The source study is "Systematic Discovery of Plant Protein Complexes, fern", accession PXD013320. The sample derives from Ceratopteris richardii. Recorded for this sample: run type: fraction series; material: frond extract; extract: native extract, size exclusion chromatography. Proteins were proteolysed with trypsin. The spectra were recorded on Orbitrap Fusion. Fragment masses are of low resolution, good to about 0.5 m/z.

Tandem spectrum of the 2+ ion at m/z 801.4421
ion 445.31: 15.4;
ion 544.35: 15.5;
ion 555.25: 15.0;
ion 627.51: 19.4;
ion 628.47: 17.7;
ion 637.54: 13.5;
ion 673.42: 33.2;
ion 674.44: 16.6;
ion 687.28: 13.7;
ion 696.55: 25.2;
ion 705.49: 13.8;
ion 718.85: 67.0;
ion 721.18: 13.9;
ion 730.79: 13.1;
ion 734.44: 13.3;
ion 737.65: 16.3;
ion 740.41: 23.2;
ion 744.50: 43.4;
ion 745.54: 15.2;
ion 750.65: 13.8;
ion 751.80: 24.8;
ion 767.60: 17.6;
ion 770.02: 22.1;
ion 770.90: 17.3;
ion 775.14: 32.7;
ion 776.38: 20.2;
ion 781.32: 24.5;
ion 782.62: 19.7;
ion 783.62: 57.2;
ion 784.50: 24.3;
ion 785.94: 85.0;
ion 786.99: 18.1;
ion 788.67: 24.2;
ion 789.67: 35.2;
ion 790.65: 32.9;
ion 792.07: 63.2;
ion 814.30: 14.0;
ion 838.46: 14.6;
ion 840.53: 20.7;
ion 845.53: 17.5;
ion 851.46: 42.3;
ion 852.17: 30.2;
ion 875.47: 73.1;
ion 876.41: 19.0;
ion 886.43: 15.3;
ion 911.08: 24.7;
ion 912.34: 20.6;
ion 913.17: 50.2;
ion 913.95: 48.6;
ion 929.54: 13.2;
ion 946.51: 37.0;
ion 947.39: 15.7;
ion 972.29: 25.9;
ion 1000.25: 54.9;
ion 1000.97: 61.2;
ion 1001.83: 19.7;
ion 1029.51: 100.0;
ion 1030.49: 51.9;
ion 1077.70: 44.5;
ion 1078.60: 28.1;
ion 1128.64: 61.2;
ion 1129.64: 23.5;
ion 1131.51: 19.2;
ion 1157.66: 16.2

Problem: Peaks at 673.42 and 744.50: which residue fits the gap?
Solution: The residue mass of alanine (A) is 71.04, which matches the gap of 71.08.

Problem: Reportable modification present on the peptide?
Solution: None.

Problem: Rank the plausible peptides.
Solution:
- ATSTLVGDLAEVNALK, firm

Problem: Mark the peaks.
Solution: y4 at 445.31, y5 at 544.35, b6-H2O at 555.25, y6 at 673.42, y6+i at 674.44, y7 at 744.50, b9-H2O or y8-NH3 at 840.53, b10 at 929.54, y10 at 1029.51, y10+i at 1030.49, y11 at 1128.64, y11+i at 1129.64, b12 at 1157.66